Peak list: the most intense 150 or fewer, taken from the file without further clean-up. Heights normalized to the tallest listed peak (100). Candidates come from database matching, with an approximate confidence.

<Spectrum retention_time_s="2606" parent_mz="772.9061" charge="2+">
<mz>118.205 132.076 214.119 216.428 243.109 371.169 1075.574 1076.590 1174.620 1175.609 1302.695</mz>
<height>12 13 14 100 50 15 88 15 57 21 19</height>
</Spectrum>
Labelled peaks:
1075.574	y10
1174.620	y11
1302.695	y12
243.109	b2
371.169	b3
Putative IDs:
  NQQVGNSEIITSVR [tentative]

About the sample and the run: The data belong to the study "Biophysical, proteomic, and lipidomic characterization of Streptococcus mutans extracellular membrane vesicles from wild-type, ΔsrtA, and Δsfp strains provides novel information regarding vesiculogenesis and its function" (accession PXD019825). Material from Streptococcus mutans serotype C was analysed. Sample details: material: cytoplasmic membrane; medium: Terleckyj defined medium; genotype: srtA deletion. The protease used was trypsin. Source instrument: Q Exactive HF.